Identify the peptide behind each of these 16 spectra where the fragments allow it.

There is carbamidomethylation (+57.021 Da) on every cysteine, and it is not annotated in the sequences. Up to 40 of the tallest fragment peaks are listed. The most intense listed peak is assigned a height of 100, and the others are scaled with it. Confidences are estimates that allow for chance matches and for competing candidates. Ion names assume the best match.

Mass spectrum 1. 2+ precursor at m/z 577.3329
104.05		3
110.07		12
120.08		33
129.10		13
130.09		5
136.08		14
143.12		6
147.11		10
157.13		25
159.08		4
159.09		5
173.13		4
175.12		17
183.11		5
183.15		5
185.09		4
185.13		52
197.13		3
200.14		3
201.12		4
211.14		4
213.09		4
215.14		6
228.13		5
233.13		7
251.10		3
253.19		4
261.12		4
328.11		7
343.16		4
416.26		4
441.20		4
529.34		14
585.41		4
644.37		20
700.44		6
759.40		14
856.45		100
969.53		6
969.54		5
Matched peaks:
* 157.13 = a2
* 175.12 = y1
* 183.15 = internal-LP-CO
* 185.09 = internal-PD-CO
* 185.13 = b2
* 211.14 = internal-LP
* 213.09 = internal-PD
* 328.11 = internal-PDD
* 416.26 = y3
* 441.20 = internal-LPDD
* 529.34 = y4
* 644.37 = y5
* 759.40 = y6
* 856.45 = y7
* 969.54 = y8
Leading candidate: IALPDDLLQR
ID confidence: 0.99
Not ruled out: none
Calculated mass: 1152.6503 Da; Precursor mass error: +0.8 ppm; Intensity explained: 62%; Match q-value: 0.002; Order not fixed by the main ion series: I1-A2, L8-Q9

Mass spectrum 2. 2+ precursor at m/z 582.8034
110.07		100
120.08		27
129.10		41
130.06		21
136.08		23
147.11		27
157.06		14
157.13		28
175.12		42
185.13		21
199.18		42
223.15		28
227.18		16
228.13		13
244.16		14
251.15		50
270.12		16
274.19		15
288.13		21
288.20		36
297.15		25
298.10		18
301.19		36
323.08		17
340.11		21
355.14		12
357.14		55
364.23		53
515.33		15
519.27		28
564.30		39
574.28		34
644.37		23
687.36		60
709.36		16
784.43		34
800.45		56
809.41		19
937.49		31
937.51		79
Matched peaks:
* 136.08 = Y immonium
* 175.12 = y1
* 228.13 = b2
* 288.20 = y2
* 809.41 = y7
Leading candidate: LNGAGVSYDLR
ID confidence: 0.75
Not ruled out: none

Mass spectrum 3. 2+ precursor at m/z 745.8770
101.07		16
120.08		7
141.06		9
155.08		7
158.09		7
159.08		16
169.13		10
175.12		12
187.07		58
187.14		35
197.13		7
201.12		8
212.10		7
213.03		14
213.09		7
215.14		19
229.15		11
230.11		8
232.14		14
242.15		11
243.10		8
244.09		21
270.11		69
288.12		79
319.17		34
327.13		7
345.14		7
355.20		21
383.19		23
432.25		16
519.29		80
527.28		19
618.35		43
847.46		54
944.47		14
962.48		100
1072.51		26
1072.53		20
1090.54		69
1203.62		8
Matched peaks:
* 101.07 = Q immonium
* 155.08 = b2-H2O
* 158.09 = y1-NH3
* 175.12 = y1
* 270.11 = b3-H2O
* 288.12 = b3
* 383.19 = b4-H2O
* 1072.53 = y9-H2O
* 1090.54 = y9
* 1203.62 = y10
Leading candidate: TADIAIYQLDDPR
ID confidence: 0.20
Not ruled out: IQSRCLSQSAQGR (0.10)
More than one sequence is compatible with the scan.

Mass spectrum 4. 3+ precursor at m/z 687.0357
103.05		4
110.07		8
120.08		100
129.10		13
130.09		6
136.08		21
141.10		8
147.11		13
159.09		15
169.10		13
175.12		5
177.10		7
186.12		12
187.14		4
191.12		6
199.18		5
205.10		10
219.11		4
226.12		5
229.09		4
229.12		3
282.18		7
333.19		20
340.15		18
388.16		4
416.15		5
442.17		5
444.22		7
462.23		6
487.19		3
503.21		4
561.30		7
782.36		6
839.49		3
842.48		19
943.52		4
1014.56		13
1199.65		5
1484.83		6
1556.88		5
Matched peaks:
* 136.08 = Y immonium
* 175.12 = y1
* 782.36 = y6
* 839.49 = b9
Leading candidate: KADAVLLGAVGGPQYDSLER
ID confidence: 0.60
Not ruled out: none

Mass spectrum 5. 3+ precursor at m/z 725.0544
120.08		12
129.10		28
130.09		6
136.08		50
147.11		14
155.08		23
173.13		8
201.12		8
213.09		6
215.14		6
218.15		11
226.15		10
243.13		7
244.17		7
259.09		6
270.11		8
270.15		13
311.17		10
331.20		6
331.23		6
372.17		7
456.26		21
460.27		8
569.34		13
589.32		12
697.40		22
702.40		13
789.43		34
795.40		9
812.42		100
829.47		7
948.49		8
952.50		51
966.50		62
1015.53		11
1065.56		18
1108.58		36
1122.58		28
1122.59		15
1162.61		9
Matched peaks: no ion series assigned
Leading candidate: none found

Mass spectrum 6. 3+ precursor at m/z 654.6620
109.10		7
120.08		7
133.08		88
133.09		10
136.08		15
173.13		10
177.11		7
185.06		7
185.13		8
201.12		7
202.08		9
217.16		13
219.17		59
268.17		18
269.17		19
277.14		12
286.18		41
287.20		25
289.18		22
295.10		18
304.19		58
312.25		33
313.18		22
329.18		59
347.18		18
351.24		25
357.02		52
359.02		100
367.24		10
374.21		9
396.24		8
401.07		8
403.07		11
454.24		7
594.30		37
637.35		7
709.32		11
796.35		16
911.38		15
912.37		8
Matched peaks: no ion series assigned
Leading candidate: not identified

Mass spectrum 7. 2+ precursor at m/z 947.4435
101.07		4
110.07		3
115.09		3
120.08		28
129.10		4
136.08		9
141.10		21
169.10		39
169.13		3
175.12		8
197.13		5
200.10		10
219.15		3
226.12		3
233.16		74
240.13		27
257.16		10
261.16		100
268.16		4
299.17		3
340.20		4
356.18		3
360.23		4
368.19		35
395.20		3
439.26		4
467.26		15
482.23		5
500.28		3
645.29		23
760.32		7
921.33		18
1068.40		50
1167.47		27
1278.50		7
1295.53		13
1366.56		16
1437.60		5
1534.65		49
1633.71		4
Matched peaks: no ion series assigned
Leading candidate: no reliable match

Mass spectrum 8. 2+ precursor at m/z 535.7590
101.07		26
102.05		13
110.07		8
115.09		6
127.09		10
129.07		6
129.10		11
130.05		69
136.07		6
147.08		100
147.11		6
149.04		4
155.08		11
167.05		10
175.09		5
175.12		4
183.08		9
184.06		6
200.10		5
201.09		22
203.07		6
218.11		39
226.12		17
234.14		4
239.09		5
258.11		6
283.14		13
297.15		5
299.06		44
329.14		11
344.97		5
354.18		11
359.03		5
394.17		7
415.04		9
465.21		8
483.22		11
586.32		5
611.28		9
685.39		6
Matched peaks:
* 101.07 = Q immonium
* 102.05 = E immonium
* 127.09 = a2
* 129.07 = y1-H2O
* 130.05 = y1-NH3
* 147.08 = y1
* 155.08 = b2
* 200.10 = y2-H2O
* 201.09 = y2-NH3
* 218.11 = y2
* 226.12 = internal-PQ
* 258.11 = internal-EQ
* 283.14 = b3
* 297.15 = internal-PQA
* 329.14 = y3-H2O
* 354.18 = b4
* 465.21 = b5-H2O
* 483.22 = b5
* 611.28 = b6
Leading candidate: GPQAEQIEAQ
ID confidence: 0.95
Not ruled out: none
Calculated mass: 1069.5040 Da; Precursor mass error: -0.5 ppm; Intensity explained: 70%; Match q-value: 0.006; Order not fixed by the main ion series: G1-P2, I7-E8

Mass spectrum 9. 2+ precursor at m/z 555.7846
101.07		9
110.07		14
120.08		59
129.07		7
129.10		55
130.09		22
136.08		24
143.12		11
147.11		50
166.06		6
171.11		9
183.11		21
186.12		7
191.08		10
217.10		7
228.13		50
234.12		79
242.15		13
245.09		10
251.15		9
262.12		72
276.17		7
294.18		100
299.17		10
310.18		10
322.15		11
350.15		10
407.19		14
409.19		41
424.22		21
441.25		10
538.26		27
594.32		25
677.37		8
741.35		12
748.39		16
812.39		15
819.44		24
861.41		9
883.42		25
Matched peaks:
* 101.07 = a2
* 129.07 = b2
* 129.10 = y1-H2O
* 130.09 = y1-NH3
* 136.08 = Y immonium
* 147.11 = y1
* 228.13 = b3
* 242.15 = internal-AVA
* 299.17 = b4
* 310.18 = y2
* 407.19 = y3-NH3
* 424.22 = y3
* 594.32 = y5
* 741.35 = y6
* 748.39 = y7-CH4SO
* 812.39 = y7
* 819.44 = y8-CH4SO
* 883.42 = y8
Leading candidate: GAVAAM(ox)GINYK
ID confidence: 0.99
Not ruled out: none
Calculated mass: 1109.5539 Da; Precursor mass error: +0.6 ppm; Intensity explained: 43%; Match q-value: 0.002; Order not fixed by the main ion series: G1-A2, G7-I8

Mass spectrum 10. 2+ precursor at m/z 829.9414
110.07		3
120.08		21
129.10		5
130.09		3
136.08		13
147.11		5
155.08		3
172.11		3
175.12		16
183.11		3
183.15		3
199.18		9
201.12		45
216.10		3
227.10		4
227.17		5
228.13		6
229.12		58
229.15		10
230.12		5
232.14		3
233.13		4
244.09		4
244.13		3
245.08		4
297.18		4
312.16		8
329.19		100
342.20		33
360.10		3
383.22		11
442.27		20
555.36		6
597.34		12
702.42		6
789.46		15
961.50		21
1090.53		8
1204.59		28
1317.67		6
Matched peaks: no ion series assigned
Leading candidate: not identified

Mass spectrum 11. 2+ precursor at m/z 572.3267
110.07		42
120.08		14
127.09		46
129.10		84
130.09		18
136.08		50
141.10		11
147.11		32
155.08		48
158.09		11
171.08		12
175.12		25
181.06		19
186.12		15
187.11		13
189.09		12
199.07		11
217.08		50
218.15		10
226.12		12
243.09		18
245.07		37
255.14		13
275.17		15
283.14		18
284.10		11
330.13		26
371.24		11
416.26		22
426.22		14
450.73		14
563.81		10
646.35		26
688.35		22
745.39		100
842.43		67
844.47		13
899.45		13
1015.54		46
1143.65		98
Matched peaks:
* 158.09 = y1-NH3
* 175.12 = y1
* 186.12 = b2
* 283.14 = b3-NH3
* 416.26 = y4
* 563.81 = p-NH3²⁺
* 646.35 = y6
* 844.47 = y8
* 1015.54 = y10
Leading candidate: KGNVVTEAGLR
ID confidence: 0.90
Not ruled out: none
Calculated mass: 1142.6408 Da; Precursor mass error: -1.7 ppm; Intensity explained: 16%; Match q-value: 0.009; Order not fixed by the main ion series: T6-E7, A8-L10

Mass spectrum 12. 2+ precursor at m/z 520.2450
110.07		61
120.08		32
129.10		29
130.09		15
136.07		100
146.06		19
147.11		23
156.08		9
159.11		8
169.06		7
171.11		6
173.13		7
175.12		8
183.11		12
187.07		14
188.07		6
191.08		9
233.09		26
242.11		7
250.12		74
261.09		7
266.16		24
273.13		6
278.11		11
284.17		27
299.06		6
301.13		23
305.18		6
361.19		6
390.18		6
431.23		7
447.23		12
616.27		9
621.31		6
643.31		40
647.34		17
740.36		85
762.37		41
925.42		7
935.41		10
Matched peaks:
* 110.07 = H immonium
* 129.10 = y1-H2O
* 130.09 = y1-NH3
* 136.07 = Y immonium
* 147.11 = y1
* 250.12 = a2
* 261.09 = b2-NH3
* 266.16 = y2-H2O
* 273.13 = internal-YH-CO
* 278.11 = b2
* 284.17 = y2
* 301.13 = internal-YH
* 447.23 = y3
* 647.34 = y5
* 762.37 = y6
* 925.42 = y7
Leading candidate: NYDSIYHK
ID confidence: 0.95
Not ruled out: none
Calculated mass: 1038.4771 Da; Precursor mass error: -1.5 ppm; Intensity explained: 58%; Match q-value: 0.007; Order not fixed by the main ion series: S4-I5

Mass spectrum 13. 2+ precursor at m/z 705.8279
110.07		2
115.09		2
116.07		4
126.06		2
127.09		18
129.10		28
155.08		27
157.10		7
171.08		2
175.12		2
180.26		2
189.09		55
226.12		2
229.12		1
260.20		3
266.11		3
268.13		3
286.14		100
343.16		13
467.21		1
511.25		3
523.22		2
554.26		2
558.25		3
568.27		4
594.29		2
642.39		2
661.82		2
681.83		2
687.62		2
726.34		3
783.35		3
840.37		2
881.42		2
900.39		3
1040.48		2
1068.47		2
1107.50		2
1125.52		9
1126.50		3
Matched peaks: no ion series assigned
Leading candidate: none found

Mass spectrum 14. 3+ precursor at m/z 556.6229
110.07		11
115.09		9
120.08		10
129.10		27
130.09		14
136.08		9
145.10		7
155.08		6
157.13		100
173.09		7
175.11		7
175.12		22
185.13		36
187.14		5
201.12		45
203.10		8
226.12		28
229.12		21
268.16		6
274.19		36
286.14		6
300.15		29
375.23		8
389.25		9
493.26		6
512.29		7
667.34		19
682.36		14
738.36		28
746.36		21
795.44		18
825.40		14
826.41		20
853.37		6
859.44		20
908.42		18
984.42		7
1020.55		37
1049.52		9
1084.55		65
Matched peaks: no ion series assigned
Leading candidate: unidentified

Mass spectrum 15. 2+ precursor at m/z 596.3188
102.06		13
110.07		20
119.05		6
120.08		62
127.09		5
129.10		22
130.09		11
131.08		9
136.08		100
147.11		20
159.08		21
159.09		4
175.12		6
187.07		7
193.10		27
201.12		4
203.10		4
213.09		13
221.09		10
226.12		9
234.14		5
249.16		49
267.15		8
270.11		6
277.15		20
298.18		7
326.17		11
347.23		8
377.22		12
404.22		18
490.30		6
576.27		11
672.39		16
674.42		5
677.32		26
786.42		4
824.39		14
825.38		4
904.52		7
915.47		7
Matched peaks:
* 102.06 = E immonium
* 129.10 = y1-H2O
* 130.09 = y1-NH3
* 131.08 = a2
* 147.11 = y1
* 159.08 = b2
* 270.11 = b3-H2O
* 377.22 = y3
* 490.30 = y4
* 674.42 = y6
* 904.52 = y8
Leading candidate: TGETEALIVMK
ID confidence: 0.95
Not ruled out: none
Calculated mass: 1190.6217 Da; Precursor mass error: +1.2 ppm; Intensity explained: 21%; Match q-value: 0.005; Order not fixed by the main ion series: T1-G2, T4-E5, A6-L7, V9-M10

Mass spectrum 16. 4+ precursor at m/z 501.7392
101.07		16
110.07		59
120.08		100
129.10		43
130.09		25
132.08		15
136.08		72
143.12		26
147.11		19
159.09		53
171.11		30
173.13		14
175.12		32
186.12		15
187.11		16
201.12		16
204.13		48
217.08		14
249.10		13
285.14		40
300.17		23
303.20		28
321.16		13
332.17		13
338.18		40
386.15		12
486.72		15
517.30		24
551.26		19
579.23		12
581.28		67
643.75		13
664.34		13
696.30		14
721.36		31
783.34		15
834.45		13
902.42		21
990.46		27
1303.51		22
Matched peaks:
* 101.07 = Q immonium
* 110.07 = H immonium
* 120.08 = F immonium
* 129.10 = y1-H2O
* 130.09 = y1-NH3
* 147.11 = y1
* 186.12 = y2-H2O
* 187.11 = y2-NH3
* 204.13 = y2
* 285.14 = b2
* 303.20 = y3
* 517.30 = y5
* 579.23 = b10-H2O²⁺
* 1303.51 = b11
Leading candidate: FHDEFGMSHSQIADVVGK
ID confidence: 0.90
Not ruled out: none
Calculated mass: 2002.9207 Da; Precursor mass error: +3.5 ppm; Intensity explained: 42%; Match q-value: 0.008; Order not fixed by the main ion series: F1-H2, D3-Q11, I12-A13, D14-V15

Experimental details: The proteins underwent trypsin digestion. The mass spectrometer was Q Exactive. Fragments with a clear isotope pattern were recalculated as singly charged ions.